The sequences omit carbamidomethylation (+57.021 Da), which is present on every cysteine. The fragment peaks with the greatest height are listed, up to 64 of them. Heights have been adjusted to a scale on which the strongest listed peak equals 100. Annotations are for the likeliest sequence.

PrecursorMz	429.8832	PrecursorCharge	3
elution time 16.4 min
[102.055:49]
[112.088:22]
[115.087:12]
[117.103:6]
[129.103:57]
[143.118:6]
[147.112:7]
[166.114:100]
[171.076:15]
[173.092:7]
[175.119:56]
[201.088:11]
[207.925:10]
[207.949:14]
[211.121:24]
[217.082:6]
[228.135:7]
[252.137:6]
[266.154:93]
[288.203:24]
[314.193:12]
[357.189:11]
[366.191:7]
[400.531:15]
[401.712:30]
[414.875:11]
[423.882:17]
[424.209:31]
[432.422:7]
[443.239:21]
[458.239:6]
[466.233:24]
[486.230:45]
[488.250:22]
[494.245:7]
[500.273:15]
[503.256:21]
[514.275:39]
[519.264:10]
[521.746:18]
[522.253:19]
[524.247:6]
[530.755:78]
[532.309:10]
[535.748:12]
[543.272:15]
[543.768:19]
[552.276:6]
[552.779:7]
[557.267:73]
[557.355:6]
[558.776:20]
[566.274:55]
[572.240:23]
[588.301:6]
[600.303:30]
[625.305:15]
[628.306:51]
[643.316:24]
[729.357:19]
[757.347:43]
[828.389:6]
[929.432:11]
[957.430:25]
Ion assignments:
* 166.114 = y2++
* 266.154 = y4++
* 530.755 = y9++
* 557.267 = b5+
* 175.119 = y1+
* 628.306 = b6+
* 102.055 = E immonium
* 486.230 = b4+
* 757.347 = b7+
* 514.275 = y4-NH3+
* 424.209 = precursor-NH3+++
* 401.712 = y7++
* 957.430 = b9+
* 466.233 = y8++
* 211.121 = b2-NH3+
* 643.316 = y5-NH3+
* 112.088 = R-NH3 immonium
* 443.239 = y3-NH3+
* 729.357 = a7+
* 521.746 = y9-H2O++
* 423.882 = precursor-H2O+++
* 314.193 = y2-NH3+
* 357.189 = b3+
* 929.432 = a9+
* 201.088 = int. EA
* 173.092 = int. EA-CO
* 366.191 = y6++
* 458.239 = a4+
* 828.389 = b8+
Sequences that fit: {"AREEAAEAERR": "almost certain"}
PTMs: none
Chemical formula: C50H86N20O20
Calculated monoisotopic mass: 1286.6327 Da
Precursor error: -3.8 ppm
Explained intensity: 64%
Cleavages seen: 9 of 10
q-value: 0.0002
Measured neutral mass: 1286.628 Da

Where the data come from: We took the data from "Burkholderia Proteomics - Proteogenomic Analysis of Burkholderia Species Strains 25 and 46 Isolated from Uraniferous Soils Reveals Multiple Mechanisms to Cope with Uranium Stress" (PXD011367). Organism: Burkholderia sp. H5.7(2011). Proteins were proteolysed with trypsin. The mass spectrometer was Q Exactive.